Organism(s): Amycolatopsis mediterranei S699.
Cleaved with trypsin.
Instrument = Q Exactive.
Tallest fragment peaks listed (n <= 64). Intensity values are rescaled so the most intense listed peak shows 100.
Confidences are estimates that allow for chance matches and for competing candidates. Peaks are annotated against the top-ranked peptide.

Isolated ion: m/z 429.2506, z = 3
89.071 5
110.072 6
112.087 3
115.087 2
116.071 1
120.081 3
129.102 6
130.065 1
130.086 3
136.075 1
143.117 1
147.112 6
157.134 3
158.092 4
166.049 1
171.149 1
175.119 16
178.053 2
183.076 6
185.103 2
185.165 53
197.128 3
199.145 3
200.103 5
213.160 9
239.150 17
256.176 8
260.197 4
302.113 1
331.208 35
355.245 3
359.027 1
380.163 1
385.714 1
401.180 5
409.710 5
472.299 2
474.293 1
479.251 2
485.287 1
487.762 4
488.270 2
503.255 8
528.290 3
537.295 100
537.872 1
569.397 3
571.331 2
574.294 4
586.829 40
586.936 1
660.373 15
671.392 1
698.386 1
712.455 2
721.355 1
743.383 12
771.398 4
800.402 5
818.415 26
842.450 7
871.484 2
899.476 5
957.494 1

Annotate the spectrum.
{"537.295": "y10^2", "185.165": "a2", "586.829": "y11^2", "331.208": "y3", "818.415": "y8", "175.119": "y1", "213.160": "b2", "503.255": "y5", "256.176": "y2-H2O", "800.402": "y8-H2O", "409.710": "y8^2", "158.092": "y1-NH3", "574.294": "y6", "487.762": "y9^2", "199.145": "int(VV)", "355.245": "int(VVR)", "112.087": "immonium R-NH3", "120.081": "immonium F", "528.290": "y10-H2O^2", "712.455": "b6", "479.251": "y9-NH3^2", "721.355": "y7", "171.149": "int(VV-CO)", "957.494": "y9-NH3"}

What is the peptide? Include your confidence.
LVVRPFAGDGVR
Assignment confidence: secure
Other contenders: none found

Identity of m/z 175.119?
The peak at m/z 175.119 comes from y1, that is, the last residue (R), charge 1+.

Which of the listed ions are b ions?
b2 and b6.

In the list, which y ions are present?
y1, y3, y5, y6, y7, y8, y9, y10 and y11.

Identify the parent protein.
Aromatic amino acid aminotransferase (pat, A0A9R0NQJ1), residues 319 to 330.